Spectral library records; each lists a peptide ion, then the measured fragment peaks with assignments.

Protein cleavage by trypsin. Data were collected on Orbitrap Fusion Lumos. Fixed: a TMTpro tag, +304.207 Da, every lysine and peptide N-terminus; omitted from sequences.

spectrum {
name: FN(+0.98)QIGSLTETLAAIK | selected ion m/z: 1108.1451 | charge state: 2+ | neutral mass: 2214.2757
m/z & intensità & assegnazione \\
116.545 & 7 &  \\
122.514 & 9 &  \\
181.917 & 8 &  \\
215.151 & 8 &  \\
226.815 & 100 &  \\
226.831 & 48 &  \\
242.585 & 9 &  \\
256.108 & 8 &  \\
306.510 & 8 &  \\
376.680 & 7 &  \\
424.286 & 11 & a1 \\
451.320 & 52 & y1 \\
452.282 & 31 & b1 \\
564.403 & 26 & y2 \\
566.304 & 9 &  \\
567.309 & 90 & b2 \\
635.441 & 35 & y3 \\
695.368 & 37 & b3 \\
706.479 & 29 & y4 \\
739.945 & 9 &  \\
808.453 & 22 & b4 \\
819.561 & 11 & y5 \\
849.231 & 7 &  \\
952.499 & 11 & b6 \\
1065.591 & 19 & b7 \\
1295.674 & 16 & b9 \\
1376.334 & 8 &  \\
1422.810 & 10 &  \\
1580.854 & 19 & b12 \\
1648.987 & 20 & y13 \\
1651.879 & 15 & b13 \\
1764.003 & 12 & y14 \\
1827.322 & 9 &  \\
2054.157 & 19 &  \\
2060.162 & 13 &  \\
2139.770 & 10 &  \\
}
Match confidence: 99%